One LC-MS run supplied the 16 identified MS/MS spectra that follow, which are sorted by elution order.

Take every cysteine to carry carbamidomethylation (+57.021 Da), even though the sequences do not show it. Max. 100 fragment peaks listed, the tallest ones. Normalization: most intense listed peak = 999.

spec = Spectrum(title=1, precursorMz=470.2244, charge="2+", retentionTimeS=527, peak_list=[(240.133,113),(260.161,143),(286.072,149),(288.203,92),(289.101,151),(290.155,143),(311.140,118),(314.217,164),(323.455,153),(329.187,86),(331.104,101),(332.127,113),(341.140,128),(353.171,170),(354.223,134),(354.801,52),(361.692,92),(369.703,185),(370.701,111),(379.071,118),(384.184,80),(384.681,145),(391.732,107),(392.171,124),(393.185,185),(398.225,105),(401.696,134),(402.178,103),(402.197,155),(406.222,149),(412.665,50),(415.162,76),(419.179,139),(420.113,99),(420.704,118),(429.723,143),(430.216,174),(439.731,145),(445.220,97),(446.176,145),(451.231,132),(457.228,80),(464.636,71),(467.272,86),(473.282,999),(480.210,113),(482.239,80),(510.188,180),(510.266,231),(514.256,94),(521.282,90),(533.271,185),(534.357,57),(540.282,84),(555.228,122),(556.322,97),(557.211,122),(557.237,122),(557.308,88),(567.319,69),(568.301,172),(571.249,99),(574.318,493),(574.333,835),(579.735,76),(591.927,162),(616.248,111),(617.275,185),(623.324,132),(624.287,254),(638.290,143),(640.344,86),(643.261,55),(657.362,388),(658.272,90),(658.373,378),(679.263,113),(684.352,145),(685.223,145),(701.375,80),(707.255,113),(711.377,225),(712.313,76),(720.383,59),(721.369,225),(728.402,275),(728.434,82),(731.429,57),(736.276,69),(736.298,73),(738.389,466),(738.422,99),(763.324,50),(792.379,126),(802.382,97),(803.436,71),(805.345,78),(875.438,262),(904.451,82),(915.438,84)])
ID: M(ox)AM(ox)TGQIR
How sure: near certain
PTMs: oxidation on M1 and oxidation on M3 | Chemical formula: C36H66N12O13S2 | Protein: Fructose-1,6-bisphosphate aldolase (fbaA, Q578Z2) | Taxon: Brucella abortus
Marked peaks: y2 = 288.203, y4 = 473.282, y5 = 574.333, y6 = 721.369, y5-H2O = 556.322, y5-NH3 = 557.308, y7-CH4SO = 728.402

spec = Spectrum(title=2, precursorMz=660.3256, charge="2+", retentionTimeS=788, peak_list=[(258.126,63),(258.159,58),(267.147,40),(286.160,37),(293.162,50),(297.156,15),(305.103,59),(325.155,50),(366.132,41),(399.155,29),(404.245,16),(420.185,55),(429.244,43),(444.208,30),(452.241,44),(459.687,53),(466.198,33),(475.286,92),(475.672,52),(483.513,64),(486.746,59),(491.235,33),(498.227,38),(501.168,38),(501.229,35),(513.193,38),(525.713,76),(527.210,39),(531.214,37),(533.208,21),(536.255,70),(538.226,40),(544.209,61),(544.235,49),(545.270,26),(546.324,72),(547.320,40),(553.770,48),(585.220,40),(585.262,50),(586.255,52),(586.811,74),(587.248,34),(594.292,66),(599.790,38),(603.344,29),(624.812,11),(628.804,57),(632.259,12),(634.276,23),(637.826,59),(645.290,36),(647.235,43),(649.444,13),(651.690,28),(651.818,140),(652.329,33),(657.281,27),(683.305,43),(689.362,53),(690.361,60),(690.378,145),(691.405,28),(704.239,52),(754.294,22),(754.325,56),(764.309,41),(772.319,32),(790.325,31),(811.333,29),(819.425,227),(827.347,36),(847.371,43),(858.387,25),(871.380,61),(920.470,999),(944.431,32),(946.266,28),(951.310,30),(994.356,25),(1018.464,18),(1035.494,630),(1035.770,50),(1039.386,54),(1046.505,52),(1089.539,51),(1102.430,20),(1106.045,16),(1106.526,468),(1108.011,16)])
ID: NVADTESGAATGVK
How sure: near certain
PTMs: none | Chemical formula: C53H90N16O23 | Protein: Transcriptional regulator, GntR family (BruAb2_0419, Q578T8) | Taxon: Brucella abortus
Marked peaks: y4 = 404.245, y5 = 475.286, y6 = 546.324, y7 = 603.344, y8 = 690.378, y9 = 819.425, y10 = 920.470, y11 = 1035.494, y12 = 1106.526, y12^2 = 553.770, b5 = 501.229, y11-NH3 = 1018.464, y13-H2O^2 = 594.292, b3-H2O = 267.147, b9-H2O = 827.347, parent-NH3^2 = 651.818

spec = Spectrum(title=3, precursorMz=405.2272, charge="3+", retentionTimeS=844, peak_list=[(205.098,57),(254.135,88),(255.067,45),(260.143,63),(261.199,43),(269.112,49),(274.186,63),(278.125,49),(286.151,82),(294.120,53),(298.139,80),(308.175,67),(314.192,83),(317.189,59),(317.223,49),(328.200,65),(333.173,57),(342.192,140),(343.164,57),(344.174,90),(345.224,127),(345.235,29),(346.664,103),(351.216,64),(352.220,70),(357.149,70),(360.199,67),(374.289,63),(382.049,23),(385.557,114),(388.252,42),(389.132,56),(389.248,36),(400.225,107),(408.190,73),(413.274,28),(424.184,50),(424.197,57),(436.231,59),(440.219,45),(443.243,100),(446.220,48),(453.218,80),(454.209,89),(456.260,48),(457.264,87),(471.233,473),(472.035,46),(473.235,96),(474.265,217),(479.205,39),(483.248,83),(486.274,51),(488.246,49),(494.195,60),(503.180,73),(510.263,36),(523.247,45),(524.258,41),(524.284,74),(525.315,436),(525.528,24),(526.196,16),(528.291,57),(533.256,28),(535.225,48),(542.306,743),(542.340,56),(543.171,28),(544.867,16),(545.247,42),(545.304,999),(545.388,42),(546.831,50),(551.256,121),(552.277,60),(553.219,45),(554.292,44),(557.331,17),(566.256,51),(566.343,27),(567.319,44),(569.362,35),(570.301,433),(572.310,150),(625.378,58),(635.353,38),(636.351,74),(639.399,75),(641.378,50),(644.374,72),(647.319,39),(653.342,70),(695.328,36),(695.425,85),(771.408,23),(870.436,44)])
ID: ERGQVVAEAVR
How sure: near certain
PTMs: none | Chemical formula: C50H88N18O17 | Protein: DUF883 domain-containing protein (BruAb1_1188, Q57CV8) | Taxon: Brucella abortus
Marked peaks: y2 = 274.186, y3 = 345.224, y4 = 474.265, y5 = 545.304, y6 = 644.374, b2 = 286.151, b4 = 471.233, b5 = 570.301, y3-NH3 = 328.200, y4-H2O = 456.260, b4-H2O = 453.218, b4-NH3 = 454.209, a5 = 542.306

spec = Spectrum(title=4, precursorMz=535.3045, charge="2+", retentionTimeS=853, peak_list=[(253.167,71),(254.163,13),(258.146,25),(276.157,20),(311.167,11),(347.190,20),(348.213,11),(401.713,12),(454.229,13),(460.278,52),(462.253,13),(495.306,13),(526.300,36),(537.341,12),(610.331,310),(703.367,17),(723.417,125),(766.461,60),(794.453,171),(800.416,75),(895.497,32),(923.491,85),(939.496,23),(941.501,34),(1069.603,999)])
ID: LRPGADLAEK
How sure: near certain
PTMs: none | Chemical formula: C46H80N14O15 | Protein: Bifunctional protein GlmU (glmU, Q577Y2) | Taxon: Brucella abortus
Marked peaks: y2 = 276.157, y3 = 347.190, y4 = 460.278, y7 = 703.367, y8 = 800.416, b5 = 495.306, b6 = 610.331, b7 = 723.417, b8 = 794.453, b9 = 923.491, b9^2 = 462.253, y2-H2O = 258.146, y9-NH3 = 939.496, b2-NH3 = 253.167, a8 = 766.461, a9 = 895.497, parent-H2O^2 = 526.300, parent = 1069.603, internal RP = 254.163, internal PGADL = 454.229

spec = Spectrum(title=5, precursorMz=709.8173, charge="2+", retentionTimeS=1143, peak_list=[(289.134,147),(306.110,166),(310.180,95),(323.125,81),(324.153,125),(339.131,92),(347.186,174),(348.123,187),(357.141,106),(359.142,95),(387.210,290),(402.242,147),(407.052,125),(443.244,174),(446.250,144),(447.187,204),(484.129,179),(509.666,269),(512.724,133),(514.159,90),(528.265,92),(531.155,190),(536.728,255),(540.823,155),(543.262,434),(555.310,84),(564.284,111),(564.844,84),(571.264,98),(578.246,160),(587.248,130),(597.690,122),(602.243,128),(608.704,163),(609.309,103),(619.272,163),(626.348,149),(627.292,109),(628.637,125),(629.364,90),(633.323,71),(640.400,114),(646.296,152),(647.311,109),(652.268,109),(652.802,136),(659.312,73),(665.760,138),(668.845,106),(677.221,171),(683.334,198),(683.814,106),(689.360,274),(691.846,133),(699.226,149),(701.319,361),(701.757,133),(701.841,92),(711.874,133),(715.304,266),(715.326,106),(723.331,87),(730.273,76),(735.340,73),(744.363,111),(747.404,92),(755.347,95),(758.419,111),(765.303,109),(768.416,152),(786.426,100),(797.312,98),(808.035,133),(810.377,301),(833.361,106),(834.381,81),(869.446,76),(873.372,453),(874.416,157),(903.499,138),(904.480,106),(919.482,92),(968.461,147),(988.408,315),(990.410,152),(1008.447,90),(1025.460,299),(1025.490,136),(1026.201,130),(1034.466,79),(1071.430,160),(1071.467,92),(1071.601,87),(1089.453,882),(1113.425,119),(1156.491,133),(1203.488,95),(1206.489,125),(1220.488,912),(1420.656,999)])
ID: VVMTDGTEYM(ox)TR
How sure: near certain
PTMs: oxidation on M10 | Chemical formula: C58H95N15O22S2 | Protein: Large ribosomal subunit protein bL31 (rpmE, Q57BG4) | Taxon: Brucella abortus
Marked peaks: y5 = 715.304, y7 = 873.372, y8 = 988.408, y9 = 1089.453, y10 = 1220.488, b8 = 833.361, y9-H2O = 1071.430, y10-CH4SO = 1156.491, y10-NH3^2 = 602.243

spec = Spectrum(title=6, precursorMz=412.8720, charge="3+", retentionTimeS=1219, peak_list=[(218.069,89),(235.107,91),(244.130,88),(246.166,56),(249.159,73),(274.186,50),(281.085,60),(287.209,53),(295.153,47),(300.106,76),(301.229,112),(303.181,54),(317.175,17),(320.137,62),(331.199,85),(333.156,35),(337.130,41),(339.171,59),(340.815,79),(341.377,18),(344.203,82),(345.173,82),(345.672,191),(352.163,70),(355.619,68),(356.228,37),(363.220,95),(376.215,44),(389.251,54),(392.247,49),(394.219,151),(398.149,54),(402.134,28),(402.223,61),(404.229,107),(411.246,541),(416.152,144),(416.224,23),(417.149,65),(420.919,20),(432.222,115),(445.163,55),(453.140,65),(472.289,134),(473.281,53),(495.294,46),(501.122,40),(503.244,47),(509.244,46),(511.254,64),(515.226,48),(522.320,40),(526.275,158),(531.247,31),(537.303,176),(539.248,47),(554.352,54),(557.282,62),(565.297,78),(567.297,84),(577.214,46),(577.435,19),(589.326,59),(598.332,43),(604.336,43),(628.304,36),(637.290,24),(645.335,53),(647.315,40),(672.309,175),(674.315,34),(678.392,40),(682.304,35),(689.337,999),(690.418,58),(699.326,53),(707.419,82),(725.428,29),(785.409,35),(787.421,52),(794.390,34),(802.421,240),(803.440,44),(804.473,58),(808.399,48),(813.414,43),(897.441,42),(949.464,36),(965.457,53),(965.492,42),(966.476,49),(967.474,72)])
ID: AEAYIYDHVR
How sure: near certain
PTMs: none | Chemical formula: C56H81N15O17 | Protein: Hypothetical fatty oxidation complex, beta subunit (BruAb2_0438, Q578S2) | Taxon: Brucella abortus
Marked peaks: y2 = 274.186, y3 = 411.246, y4 = 526.275, y5 = 689.337, y5^2 = 345.173, y6 = 802.421, y7 = 965.492, y3-NH3 = 394.219, y4-NH3 = 509.244, y5-NH3 = 672.309, a3 = 244.130, internal DHV = 352.163, internal AYIY = 511.254, internal YDHV = 515.226

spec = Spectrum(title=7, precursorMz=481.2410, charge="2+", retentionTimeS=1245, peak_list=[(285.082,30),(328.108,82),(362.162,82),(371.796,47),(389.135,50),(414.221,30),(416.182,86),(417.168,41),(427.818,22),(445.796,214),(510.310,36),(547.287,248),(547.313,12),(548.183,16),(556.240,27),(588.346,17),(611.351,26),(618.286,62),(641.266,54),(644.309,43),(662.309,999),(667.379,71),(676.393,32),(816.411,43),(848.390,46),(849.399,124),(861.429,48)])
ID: LWDAETAR
How sure: very likely
PTMs: none | Chemical formula: C42H64N12O14 | Protein: site-specific DNA-methyltransferase (adenine-specific) (hsdM, Q578W4) | Taxon: Brucella abortus
Marked peaks: y5 = 547.287, y6 = 662.309, y7 = 848.390, y6-H2O = 644.309, y7-NH3^2 = 416.182

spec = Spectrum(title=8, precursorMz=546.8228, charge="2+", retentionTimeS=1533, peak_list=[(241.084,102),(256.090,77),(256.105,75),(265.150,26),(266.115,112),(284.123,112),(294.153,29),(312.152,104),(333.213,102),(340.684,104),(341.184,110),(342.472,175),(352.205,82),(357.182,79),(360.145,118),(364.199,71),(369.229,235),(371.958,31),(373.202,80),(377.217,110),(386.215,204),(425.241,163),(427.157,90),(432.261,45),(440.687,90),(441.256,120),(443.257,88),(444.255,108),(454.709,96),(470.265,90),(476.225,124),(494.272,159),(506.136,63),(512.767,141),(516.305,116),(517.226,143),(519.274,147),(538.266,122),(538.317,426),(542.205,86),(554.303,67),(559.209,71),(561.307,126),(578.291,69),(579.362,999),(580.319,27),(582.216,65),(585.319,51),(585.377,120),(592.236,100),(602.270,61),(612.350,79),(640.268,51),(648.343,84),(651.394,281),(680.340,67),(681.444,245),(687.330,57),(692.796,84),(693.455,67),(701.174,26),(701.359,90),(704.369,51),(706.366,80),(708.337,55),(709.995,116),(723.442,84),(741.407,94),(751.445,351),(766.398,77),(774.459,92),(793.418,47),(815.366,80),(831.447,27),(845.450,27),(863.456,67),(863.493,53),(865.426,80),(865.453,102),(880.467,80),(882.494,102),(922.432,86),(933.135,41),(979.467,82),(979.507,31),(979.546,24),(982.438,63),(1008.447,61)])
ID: LVETAPIPPR
How sure: near certain
PTMs: none | Chemical formula: C50H85N13O14 | Protein: Bifunctional protein PutA (BruAb2_0509, Q578K6) | Taxon: Brucella abortus
Marked peaks: y3 = 369.229, y5 = 579.362, y7 = 751.445, y9 = 979.546, b4 = 443.257, y3-NH3 = 352.205, y8-NH3 = 863.456, b4-H2O = 425.241, parent-NH3^2 = 538.317

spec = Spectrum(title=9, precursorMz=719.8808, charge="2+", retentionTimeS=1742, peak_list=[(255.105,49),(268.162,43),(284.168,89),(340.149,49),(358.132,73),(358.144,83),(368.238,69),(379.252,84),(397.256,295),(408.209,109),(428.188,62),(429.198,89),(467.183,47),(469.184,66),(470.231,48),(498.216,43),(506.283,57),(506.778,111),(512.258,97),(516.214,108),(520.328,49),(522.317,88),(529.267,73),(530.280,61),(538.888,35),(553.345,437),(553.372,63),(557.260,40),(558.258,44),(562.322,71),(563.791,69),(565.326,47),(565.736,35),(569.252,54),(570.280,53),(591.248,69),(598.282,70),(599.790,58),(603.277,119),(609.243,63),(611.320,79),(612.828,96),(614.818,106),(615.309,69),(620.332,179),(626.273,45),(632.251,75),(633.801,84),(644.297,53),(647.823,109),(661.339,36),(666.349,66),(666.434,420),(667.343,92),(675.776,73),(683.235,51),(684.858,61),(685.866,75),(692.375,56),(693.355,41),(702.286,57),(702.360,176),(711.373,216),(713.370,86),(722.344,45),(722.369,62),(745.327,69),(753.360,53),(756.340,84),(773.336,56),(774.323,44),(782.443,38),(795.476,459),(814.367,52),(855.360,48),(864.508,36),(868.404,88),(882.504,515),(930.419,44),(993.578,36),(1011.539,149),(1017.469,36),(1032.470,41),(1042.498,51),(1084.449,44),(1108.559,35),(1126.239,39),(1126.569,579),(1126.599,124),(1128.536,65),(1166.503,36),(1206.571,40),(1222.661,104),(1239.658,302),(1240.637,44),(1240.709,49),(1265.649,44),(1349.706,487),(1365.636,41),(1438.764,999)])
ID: AQLDESELGVLHK
How sure: near certain
PTMs: none | Chemical formula: C62H103N17O22 | Protein: Uncharacterized protein (BruAb1_0332, Q57F52) | Taxon: Brucella abortus
Marked peaks: y2 = 284.168, y3 = 397.256, y5 = 553.345, y6 = 666.434, y7 = 795.476, y8 = 882.504, y9 = 1011.539, y9^2 = 506.283, y10 = 1126.569, y10^2 = 563.791, y11 = 1239.658, y11^2 = 620.332, b5 = 557.260, b6 = 644.297, b7 = 773.336, b10 = 1042.498, y8-H2O = 864.508, y10-H2O = 1108.559, y11-H2O^2 = 611.320, y12-H2O = 1349.706, b6-H2O = 626.273, b8-H2O = 868.404, parent-NH3^2 = 711.373

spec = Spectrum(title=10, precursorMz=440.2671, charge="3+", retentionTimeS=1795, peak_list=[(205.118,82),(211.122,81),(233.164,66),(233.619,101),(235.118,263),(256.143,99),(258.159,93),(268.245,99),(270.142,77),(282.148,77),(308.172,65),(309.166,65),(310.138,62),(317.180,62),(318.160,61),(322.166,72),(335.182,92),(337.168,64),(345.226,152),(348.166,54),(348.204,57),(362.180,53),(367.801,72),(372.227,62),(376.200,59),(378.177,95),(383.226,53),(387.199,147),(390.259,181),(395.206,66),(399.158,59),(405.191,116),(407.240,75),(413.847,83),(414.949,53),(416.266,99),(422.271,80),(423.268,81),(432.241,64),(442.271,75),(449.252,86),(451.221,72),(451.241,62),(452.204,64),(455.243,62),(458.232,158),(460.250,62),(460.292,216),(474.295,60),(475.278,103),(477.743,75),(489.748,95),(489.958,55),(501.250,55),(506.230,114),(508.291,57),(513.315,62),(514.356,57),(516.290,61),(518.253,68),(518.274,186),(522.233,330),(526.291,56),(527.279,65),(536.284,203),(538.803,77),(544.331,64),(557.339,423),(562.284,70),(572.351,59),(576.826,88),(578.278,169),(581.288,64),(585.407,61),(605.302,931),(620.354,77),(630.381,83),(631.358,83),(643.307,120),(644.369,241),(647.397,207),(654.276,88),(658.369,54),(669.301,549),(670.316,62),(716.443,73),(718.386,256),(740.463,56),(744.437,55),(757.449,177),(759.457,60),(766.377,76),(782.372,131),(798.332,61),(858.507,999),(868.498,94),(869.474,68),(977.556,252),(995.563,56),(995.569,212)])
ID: LLPHTLSPATIR
How sure: near certain
PTMs: none | Chemical formula: C60H103N17O16 | Protein: Heat-inducible transcription repressor HrcA (hrcA, Q57FK4) | Taxon: Brucella abortus
Marked peaks: y4 = 460.292, y5 = 557.339, y6 = 644.369, y7 = 757.449, y8 = 858.507, y9 = 995.563, b10^2 = 516.290, y3-NH3 = 372.227, y4-H2O = 442.271, y9-H2O = 977.556, b5-H2O = 544.331, b7-H2O = 744.437, internal PAT = 270.142, internal LPH = 348.204, internal PATI = 383.226, internal LPHT = 449.252, internal PHTLS = 536.284

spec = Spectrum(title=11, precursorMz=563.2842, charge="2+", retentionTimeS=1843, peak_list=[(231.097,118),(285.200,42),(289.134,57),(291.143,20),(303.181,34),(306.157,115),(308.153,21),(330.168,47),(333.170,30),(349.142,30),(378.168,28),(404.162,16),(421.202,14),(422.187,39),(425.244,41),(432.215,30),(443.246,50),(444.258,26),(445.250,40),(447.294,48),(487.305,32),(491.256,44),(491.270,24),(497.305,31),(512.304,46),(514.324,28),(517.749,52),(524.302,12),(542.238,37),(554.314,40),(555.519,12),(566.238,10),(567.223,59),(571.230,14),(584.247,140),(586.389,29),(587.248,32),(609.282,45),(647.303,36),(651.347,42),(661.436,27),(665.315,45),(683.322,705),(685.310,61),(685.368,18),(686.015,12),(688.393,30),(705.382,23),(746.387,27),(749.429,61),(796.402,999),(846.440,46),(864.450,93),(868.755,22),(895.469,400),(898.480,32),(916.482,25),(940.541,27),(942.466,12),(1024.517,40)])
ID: TEVIVYDMR
How sure: near certain
PTMs: none | Chemical formula: C49H80N12O16S | Protein: Arginase (arcB, P0A2Y1) | Taxon: Brucella abortus
Marked peaks: y2 = 306.157, y4 = 584.247, y5 = 683.322, y6 = 796.402, y7 = 895.469, y8 = 1024.517, b2 = 231.097, b3 = 330.168, b4 = 443.246, b6 = 705.382, y2-NH3 = 289.134, y3-NH3 = 404.162, y4-H2O = 566.238, y4-NH3 = 567.223, y5-H2O = 665.315, b4-H2O = 425.244, b5-H2O = 524.302, internal VYD = 378.168

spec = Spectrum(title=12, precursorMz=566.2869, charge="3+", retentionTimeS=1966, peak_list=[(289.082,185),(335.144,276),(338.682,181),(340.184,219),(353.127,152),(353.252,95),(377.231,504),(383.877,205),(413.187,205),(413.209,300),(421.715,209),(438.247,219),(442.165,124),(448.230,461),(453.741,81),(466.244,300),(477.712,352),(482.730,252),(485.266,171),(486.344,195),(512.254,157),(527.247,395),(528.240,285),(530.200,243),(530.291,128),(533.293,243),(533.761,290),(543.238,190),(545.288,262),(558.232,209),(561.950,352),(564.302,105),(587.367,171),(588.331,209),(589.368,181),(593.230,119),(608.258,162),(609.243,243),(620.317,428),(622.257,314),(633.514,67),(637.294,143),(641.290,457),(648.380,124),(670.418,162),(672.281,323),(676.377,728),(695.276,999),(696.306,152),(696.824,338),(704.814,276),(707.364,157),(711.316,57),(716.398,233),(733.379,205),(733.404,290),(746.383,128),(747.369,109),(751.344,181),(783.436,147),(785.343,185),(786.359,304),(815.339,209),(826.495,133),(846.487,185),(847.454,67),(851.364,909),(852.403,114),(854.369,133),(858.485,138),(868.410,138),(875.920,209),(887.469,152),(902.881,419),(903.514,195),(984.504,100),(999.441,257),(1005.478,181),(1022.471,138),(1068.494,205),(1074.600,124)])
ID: HGASLPIGIGVSCSADR
How sure: very likely
PTMs: only the fixed ones | Chemical formula: C70H117N23O24S | Protein: Fumarate hydratase class I (fumB, Q57DG1) | Taxon: Brucella abortus
Marked peaks: y6 = 695.276, y8 = 851.364, y9^2 = 482.730, b5 = 466.244, b7 = 676.377, b8 = 733.404, b9 = 846.487, b10 = 903.514, y14-H2O^2 = 707.364, b4-H2O = 335.144, b5-H2O = 448.230, b6-H2O = 545.288, a5 = 438.247, a7 = 648.380

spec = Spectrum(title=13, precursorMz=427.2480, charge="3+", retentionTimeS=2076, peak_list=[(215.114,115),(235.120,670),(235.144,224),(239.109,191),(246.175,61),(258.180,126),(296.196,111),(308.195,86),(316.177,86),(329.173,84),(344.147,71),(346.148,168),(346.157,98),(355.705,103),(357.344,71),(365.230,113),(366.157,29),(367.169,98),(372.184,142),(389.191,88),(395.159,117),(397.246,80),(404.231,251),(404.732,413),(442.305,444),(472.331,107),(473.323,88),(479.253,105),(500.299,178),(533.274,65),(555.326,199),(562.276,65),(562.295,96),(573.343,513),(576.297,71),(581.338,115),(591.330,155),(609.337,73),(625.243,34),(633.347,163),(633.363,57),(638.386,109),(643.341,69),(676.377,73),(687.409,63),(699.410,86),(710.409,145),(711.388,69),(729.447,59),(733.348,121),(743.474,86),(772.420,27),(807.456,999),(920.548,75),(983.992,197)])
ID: VYPLPHMPVVK
How sure: near certain
PTMs: none | Chemical formula: C62H98N14O13S | Protein: Succinate dehydrogenase iron-sulfur subunit (sdhB, Q57AZ5) | Taxon: Brucella abortus
Marked peaks: y4 = 442.305, y5 = 573.343, y6 = 710.409, y6^2 = 355.705, y7 = 807.456, y7^2 = 404.231, y8 = 920.548, a2 = 235.144, internal PVV = 296.196, internal PLPHM = 576.297

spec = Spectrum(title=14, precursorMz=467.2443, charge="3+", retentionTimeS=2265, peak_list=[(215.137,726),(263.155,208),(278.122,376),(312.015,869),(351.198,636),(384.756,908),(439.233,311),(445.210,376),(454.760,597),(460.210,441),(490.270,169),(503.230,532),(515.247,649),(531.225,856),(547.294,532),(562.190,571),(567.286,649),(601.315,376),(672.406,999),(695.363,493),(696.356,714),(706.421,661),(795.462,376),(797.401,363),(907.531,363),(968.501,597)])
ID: SFEEIVKESFGK
How sure: very likely
PTMs: none | Chemical formula: C64H98N14O21 | Protein: Superoxide dismutase (BruAb1_0588, Q57EG8) | Taxon: Brucella abortus
Marked peaks: y3 = 351.198, y5 = 567.286, y6 = 695.363, y8 = 907.531

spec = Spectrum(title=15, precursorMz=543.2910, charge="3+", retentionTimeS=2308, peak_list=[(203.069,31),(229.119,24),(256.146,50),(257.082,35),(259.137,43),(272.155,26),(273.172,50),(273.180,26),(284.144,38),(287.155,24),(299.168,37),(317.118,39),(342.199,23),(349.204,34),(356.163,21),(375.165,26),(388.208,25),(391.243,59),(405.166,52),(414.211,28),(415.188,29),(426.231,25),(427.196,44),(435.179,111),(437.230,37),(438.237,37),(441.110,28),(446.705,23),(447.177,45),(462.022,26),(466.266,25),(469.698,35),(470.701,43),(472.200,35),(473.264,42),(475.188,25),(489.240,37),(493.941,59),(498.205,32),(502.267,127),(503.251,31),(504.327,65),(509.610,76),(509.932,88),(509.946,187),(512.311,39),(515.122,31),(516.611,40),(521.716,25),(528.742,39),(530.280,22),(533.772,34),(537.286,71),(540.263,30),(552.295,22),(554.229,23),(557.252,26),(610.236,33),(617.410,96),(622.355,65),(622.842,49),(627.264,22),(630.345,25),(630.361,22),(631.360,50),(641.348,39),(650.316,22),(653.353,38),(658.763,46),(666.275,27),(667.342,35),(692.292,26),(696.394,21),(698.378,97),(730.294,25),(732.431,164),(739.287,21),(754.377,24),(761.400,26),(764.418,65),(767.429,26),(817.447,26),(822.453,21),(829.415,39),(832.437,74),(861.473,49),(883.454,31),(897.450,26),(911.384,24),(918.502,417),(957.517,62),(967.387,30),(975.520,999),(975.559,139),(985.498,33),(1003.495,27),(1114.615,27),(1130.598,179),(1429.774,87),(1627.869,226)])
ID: TPWIANLAMKPETR
How sure: very likely
PTMs: none | Chemical formula: C73H118N20O20S | Protein: phosphoserine transaminase (serC, Q57BJ3) | Taxon: Brucella abortus
Marked peaks: y4 = 502.267, y5 = 630.361, y6 = 761.400, y7 = 832.437, y8^2 = 473.264, y9^2 = 530.280, y10 = 1130.598, y11^2 = 622.355, y12 = 1429.774, y13^3 = 509.610, y2-NH3 = 259.137, parent-H2O^3 = 537.286, parent = 1627.869

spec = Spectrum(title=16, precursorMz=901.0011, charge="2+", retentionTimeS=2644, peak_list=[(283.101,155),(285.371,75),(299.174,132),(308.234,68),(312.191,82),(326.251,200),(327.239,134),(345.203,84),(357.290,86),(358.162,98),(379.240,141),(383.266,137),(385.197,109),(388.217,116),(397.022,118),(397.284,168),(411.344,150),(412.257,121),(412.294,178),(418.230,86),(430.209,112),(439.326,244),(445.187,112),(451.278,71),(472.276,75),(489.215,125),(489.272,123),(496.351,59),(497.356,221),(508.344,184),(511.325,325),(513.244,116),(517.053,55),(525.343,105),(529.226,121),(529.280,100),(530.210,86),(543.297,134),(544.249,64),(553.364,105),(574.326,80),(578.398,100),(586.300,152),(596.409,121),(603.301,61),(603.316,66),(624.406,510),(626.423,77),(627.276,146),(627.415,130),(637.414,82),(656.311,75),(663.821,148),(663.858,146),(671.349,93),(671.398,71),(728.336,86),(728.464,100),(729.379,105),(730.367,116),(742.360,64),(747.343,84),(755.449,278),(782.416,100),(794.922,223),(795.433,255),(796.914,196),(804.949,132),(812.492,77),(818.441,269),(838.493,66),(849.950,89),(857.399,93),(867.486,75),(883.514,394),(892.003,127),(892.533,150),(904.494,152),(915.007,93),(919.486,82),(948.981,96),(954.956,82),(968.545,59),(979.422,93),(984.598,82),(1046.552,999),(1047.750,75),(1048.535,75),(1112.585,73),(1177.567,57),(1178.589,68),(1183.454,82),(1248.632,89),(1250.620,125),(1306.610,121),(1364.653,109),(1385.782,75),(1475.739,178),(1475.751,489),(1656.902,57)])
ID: LVILGGAMGATTLNADGVK
How sure: near certain
PTMs: none | Chemical formula: C78H137N21O25S | Protein: Large ribosomal subunit protein uL10 (rplJ, P41107) | Taxon: Brucella abortus
Marked peaks: y4 = 418.230, y5 = 489.272, y6 = 603.316, y11 = 1046.552, y12 = 1177.567, y13 = 1248.632, y16 = 1475.751, y17^2 = 794.922, b4 = 439.326, b5 = 496.351, b6 = 553.364, b7 = 624.406, b8 = 755.449, b10 = 883.514, y16-H2O^2 = 729.379, b3-H2O = 308.234, parent-H2O^2 = 892.003, internal LNA = 299.174, internal VILG = 383.266

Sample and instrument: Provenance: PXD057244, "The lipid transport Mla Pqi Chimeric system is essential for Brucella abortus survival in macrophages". The sample analysed here came from Brucella abortus. The study characterises Mpc, a lipid transport complex with homology to the Mla and Pqi systems, in Brucella abortus, looking at its roles in envelope stress tolerance, macrophage survival and outer membrane vesicle lipid composition. This proteomics dataset is a Strep-tag pull-down of MpcA from a strain carrying chromosomal MpcA-StrepTag, used to identify its interaction partners. Experimental condition: material: cell lysate; extract: Strep-tag affinity pull-down of MpcA (MagStrep XT beads). Proteolytic enzyme: trypsin. Instrument used: timsTOF Pro.